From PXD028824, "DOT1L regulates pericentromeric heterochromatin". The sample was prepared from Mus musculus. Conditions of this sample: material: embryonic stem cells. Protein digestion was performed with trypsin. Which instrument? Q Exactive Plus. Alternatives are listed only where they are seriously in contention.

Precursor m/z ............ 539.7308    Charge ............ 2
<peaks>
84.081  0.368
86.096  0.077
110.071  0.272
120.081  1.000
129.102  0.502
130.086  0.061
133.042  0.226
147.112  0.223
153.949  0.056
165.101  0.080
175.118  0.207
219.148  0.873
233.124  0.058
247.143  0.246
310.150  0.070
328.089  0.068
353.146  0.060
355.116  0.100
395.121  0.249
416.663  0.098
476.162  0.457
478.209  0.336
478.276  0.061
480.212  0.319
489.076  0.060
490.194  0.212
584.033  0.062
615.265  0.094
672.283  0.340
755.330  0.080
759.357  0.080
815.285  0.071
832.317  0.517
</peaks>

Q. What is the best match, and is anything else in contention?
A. VFC[Carbamidomethyl]GHC[Carbamidomethyl]GNK
How sure: 99%

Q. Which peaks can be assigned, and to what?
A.
- 120.08: immonium F
- 219.15: a2
- 832.32: y7
- 129.10: y1-H2O
- 84.08: immonium K-NH3
- 672.28: y6
- 478.21: y4
- 110.07: immonium H
- 247.14: b2
- 133.04: immonium C(cam)
- 147.11: y1
- 490.19: y8++
- 355.12: C[Carbamidomethyl]GH internal
- 416.66: y7++
- 615.27: y5
- 815.29: y7-NH3
- 130.09: y1-NH3

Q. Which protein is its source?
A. RNA-binding protein NOB1 (Nob1, Q8BW10), residues 274 to 282.

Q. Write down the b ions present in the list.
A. b2.

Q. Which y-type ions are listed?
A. y1, y4, y5, y6, y7 and y8.

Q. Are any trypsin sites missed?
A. None were missed.